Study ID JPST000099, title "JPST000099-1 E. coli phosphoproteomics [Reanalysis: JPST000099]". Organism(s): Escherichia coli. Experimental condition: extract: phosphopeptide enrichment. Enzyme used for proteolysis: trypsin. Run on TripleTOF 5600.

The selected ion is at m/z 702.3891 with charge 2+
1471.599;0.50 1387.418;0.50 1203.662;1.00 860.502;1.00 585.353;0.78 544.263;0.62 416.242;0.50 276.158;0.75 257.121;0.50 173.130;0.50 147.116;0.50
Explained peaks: 173.130: a_2; 276.158: y_2; 544.263: b_5; 860.502: y_7; 1203.662: y_10
Peptide: SISQQKITLEEK
Match confidence: 0.90
Modified residues: none; Molecular formula: C60H106N16O22; Calculated mass: 1402.7668 Da; Precursor error: -2.2 ppm; Share of listed intensity explained: 54%; Measured neutral mass: 1402.764 Da; Order not fixed by the main ion series: S1-I2, S3-Q5, K6-E10, E11-K12